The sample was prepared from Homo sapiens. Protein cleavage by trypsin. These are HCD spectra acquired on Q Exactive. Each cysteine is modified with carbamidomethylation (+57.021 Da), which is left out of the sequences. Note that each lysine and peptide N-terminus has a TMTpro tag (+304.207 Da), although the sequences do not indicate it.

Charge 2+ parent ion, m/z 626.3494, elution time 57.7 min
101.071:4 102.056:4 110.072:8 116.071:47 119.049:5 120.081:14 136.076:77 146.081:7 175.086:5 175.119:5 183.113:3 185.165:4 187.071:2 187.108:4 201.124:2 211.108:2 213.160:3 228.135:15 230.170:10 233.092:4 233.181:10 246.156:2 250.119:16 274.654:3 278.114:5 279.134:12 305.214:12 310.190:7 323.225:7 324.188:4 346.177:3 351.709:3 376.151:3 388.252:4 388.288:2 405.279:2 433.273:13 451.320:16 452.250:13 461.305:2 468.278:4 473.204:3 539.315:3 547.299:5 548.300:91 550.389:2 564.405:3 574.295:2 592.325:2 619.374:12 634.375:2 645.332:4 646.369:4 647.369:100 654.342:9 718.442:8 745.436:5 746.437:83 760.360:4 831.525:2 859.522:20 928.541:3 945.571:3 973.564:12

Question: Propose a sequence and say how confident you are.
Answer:
* QDVVLNYP - high

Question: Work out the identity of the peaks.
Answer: 101.07 [imm(Q)] | 116.07 [y1] | 136.08 [imm(Y)] | 185.17 [int(VL-CO)] | 213.16 [int(VL)] | 228.14 [int(LN)] | 250.12 [int(NY-CO)] | 278.11 [int(NY)] | 279.13 [y2] | 305.21 [intact tag] | 376.15 [y3-NH3] | 405.28 [a1] | 433.27 [b1] | 548.30 [b2] | 619.37 [a3] | 647.37 [b3] | 718.44 [a4] | 746.44 [b4] | 831.53 [a5] | 859.52 [b5] | 945.57 [a6] | 973.56 [b6]

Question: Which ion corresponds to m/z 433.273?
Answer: At m/z 433.273 the ion is b1, which denotes the first residue (Q), charge 1+.

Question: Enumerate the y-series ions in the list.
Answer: y1 and y2.